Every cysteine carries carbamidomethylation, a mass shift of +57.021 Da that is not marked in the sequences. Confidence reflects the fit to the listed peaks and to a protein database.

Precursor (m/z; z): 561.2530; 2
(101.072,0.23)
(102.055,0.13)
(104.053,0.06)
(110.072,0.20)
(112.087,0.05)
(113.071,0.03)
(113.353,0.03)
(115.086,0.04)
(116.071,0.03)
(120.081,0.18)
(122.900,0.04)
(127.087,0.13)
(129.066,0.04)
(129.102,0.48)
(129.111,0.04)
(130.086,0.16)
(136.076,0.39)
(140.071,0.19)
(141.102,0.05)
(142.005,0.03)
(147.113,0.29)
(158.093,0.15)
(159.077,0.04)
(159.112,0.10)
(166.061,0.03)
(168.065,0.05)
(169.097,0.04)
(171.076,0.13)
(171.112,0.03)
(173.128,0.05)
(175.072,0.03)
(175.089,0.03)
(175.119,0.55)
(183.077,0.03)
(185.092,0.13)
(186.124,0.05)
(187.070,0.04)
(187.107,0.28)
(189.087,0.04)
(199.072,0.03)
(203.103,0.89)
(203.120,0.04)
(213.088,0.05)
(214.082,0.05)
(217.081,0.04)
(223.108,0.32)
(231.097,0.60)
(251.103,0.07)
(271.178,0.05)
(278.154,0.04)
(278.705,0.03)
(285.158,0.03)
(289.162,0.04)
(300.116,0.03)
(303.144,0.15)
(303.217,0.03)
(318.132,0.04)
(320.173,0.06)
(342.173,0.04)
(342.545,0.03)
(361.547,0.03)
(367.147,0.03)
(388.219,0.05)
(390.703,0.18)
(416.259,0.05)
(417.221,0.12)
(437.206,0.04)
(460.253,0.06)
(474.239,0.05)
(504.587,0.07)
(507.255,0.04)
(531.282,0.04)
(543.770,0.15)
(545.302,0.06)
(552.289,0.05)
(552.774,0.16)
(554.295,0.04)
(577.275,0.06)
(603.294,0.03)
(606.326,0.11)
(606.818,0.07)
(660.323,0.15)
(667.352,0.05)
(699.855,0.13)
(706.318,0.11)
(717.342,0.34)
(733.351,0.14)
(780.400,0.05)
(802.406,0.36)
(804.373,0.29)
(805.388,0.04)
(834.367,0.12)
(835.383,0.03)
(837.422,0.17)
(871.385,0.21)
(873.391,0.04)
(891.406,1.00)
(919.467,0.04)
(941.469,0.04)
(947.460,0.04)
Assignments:
101.072,immonium Q
102.055,immonium E
112.087,immonium R-NH3
158.093,y1-NH3
175.119,y1
203.103,a2
213.088,b2-H2O
231.097,b2
289.162,y2
300.116,b3-H2O
318.132,b3
417.221,y3
437.206,y8-H2O++
603.294,y4
660.323,y5
717.342,y6
804.373,y7
873.391,y8-H2O
891.406,y8
First choice: TESSGGWQNR
Conf.: 99%
Next best: -
PTMs: none
Formula: C45H68N16O18
Monoisotopic mass: 1120.4897 Da
Precursor mass error: +1.5 ppm
Matched intensity: 39%
Protein match: C-type mannose receptor 2 (MRC2, Q9UBG0)
Protein's organism: Homo sapiens
Precursor neutral mass: 1120.491 Da
Residues whose order the peaks leave open: T1-E2

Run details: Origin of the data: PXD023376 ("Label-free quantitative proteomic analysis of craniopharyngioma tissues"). The biological material was derived from Homo sapiens. Frozen tumor tissue digested with trypsin; label-free nanoLC-MS/MS on Ultimate 3000 RSLC with EASY-Spray C18 50 cm column coupled to Q Exactive Plus, data-dependent top-15 HCD acquisition. The sample was digested using trypsin. Mass spectrometer: Q Exactive Plus. Fragmentation method: HCD.